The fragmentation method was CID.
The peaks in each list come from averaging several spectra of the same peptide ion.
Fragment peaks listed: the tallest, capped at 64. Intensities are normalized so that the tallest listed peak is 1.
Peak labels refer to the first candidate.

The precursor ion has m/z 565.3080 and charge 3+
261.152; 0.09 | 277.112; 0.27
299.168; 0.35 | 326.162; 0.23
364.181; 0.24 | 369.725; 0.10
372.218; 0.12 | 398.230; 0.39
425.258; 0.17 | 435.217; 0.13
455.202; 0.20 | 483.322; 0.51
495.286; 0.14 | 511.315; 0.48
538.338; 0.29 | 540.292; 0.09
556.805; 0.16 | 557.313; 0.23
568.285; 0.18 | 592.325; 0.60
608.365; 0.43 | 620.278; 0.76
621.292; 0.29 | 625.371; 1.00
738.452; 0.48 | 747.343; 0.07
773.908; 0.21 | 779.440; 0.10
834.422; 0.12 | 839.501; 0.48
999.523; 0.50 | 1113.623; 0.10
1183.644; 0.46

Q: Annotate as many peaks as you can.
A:
425.258 y3
538.338 y4
625.371 y5
738.452 y6
369.725 y6²⁺
839.501 y7
999.523 y8
556.805 y9²⁺
1183.644 y10
592.325 y10²⁺
773.908 y13²⁺
261.152 y4-NH3²⁺
364.181 int. SYI
435.217 int. SYIA

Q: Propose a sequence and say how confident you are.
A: FSYIALC(+57.02)TLSLLHR (very strong, 99%)